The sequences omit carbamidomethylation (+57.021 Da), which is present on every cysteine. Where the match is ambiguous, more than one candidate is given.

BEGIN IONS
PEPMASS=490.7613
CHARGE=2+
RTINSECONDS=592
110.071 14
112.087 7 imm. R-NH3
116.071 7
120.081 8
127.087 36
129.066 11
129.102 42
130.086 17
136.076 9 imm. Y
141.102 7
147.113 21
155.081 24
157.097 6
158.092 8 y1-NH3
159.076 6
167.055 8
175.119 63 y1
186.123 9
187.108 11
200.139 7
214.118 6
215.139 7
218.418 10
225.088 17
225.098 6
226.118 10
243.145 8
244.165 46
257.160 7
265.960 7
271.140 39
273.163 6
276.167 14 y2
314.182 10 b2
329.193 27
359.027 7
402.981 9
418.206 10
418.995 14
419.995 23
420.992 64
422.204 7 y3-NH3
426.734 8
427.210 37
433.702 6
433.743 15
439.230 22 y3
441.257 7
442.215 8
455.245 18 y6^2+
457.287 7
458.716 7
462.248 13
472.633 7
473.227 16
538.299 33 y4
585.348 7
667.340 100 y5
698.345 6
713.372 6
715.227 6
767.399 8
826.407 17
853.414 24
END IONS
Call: AK[GG]EVYTR - very high
Mods: a diglycine remnant of ubiquitin on K2
Molecular formula: C42H69N13O14
Calculated monoisotopic mass: 979.5087 Da
Mass error: -0.7 ppm
Bond coverage: 6 of 6
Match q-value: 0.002
From protein: histidinol-phosphate transaminase (A0A0F7SUF0)
Neutral mass: 979.508 Da

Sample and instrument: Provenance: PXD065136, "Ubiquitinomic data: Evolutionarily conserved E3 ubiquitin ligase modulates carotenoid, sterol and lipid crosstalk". Origin (species): Phaffia rhodozyma. Experimental condition: strain: CBS 6938; genotype: wild type; material: cells; time: 12 h culture; extract: K-ε-GG ubiquitin remnant peptide enrichment. Digestion: trypsin. Recorded with HCD fragmentation (instrument: Q Exactive HF-X).